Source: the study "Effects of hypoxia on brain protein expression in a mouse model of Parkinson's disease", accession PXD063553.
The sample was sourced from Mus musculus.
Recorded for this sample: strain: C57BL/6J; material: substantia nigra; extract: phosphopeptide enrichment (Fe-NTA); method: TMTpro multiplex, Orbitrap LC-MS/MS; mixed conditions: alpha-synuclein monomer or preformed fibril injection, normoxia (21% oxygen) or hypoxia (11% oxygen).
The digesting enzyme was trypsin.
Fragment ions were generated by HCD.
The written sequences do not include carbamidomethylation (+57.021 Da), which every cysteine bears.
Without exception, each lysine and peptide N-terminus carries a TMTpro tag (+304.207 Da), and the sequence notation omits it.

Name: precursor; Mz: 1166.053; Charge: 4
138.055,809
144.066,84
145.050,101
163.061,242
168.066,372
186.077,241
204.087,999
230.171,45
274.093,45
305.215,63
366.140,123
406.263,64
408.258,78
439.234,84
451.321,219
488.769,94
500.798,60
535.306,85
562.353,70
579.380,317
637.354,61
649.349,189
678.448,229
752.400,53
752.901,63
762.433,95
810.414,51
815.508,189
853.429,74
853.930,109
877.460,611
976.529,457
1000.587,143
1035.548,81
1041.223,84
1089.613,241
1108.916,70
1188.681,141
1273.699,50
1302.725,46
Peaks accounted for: no ion series assigned
Rank 1: none found